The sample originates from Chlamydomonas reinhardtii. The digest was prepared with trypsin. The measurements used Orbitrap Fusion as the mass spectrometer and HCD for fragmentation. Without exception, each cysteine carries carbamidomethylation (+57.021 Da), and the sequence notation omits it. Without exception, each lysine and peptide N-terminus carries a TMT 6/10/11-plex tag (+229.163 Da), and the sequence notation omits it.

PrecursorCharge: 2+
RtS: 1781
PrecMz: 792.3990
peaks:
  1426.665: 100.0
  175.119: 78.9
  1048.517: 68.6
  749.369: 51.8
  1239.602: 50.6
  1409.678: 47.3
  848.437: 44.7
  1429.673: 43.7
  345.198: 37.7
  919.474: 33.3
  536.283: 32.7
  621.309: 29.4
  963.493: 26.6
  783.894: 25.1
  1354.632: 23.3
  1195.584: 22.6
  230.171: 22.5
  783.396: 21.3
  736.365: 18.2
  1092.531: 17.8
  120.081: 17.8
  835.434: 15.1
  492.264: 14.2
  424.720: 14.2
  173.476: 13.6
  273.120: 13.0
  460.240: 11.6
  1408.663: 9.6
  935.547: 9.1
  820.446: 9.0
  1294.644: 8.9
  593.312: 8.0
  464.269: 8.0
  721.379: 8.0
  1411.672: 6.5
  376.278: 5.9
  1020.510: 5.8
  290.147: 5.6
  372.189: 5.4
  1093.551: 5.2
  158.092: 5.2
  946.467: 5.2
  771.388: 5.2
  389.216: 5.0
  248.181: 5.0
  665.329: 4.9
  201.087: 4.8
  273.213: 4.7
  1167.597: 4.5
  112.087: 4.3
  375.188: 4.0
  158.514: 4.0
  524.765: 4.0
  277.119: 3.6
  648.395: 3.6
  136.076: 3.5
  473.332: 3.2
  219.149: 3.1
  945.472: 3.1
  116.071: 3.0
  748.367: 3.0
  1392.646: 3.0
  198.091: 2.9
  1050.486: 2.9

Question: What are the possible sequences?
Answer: {"DFEQVAEFVDR": 0.99}

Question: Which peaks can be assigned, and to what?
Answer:
imm(R-NH3)	112.09
imm(F)	120.08
y1-NH3	158.09
y1	175.12
internal AE	201.09
whole tag	230.17
y2-NH3	273.12
internal FE	277.12
y2	290.15
b1	345.20
y3-NH3	372.19
y3	389.22
a2	464.27
b2	492.26
y4	536.28
a3	593.31
b3	621.31
y5	665.33
y6	736.37
b4	749.37
precursor-H2O 2+	783.40
precursor-NH3 2+	783.89
a5	820.45
y7	835.43
b5	848.44
b6	919.47
y8-H2O	945.47
y8-NH3	946.47
y8	963.49
b7	1048.52
y9	1092.53
a8	1167.60
b8	1195.58
y10	1239.60
b9	1294.64
b10-NH3	1392.65
b10	1409.68

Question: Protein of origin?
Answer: Serine hydroxymethyltransferase (shmt, Q8W4V3), residues 452 to 462.

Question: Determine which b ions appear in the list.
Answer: b1, b2, b3, b4, b5, b6, b7, b8, b9 and b10.

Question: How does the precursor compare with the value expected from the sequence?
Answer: The mass error is +0.3 ppm, as the calculated m/z is 792.3988.